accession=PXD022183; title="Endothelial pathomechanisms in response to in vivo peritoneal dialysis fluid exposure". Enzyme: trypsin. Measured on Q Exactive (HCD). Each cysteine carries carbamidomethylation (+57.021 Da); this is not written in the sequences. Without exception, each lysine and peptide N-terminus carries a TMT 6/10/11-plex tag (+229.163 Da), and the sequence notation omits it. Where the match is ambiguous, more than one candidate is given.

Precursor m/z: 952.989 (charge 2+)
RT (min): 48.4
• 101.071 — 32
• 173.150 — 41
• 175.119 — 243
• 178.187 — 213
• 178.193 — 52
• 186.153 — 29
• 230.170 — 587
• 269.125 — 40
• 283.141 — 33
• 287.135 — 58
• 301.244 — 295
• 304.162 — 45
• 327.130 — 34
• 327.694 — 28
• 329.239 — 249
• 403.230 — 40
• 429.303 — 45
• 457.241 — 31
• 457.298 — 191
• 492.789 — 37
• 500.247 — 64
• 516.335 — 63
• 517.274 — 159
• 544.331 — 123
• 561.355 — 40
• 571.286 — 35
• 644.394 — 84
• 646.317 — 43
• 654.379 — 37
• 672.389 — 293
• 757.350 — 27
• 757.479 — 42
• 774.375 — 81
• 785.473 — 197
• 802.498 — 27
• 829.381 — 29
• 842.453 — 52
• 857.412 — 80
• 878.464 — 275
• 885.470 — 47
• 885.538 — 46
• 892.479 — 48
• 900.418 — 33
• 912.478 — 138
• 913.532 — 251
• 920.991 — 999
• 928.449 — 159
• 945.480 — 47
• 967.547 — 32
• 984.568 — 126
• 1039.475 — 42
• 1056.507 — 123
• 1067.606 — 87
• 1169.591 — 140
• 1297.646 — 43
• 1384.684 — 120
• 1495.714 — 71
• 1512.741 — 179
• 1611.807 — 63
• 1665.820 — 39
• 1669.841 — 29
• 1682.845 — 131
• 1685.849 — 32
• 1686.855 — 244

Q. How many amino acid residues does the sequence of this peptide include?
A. A total of 14 residues.

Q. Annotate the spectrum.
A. 101.071 imm(Q) | 175.119 y1 | 230.170 tag ion | 287.135 y2-NH3 | 301.244 a1 | 304.162 y2 | 329.239 b1 | 403.230 y3 | 429.303 a2 | 457.241 int. QSQL | 457.298 b2 | 500.247 y4-NH3 | 516.335 a3 | 517.274 y4 | 544.331 b3 | 644.394 a4 | 646.317 y5 | 654.379 b4-H2O | 672.389 b4 | 757.350 y6-NH3 | 757.479 a5 | 774.375 y6 | 785.473 b5 | 857.412 y7-CH4SO | 885.538 a6 | 913.532 b6 | 920.991 precursor-CH4SO 2+ | 928.449 y8-CH4SO | 967.547 b7-NH3 | 984.568 b7 | 1056.507 y9-CH4SO | 1067.606 b8-CH4SO | 1169.591 y10-CH4SO | 1297.646 y11-CH4SO | 1384.684 y12-CH4SO | 1512.741 y13-CH4SO

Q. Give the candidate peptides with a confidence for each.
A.
1. VQSQLQAM(ox)QENVER	99%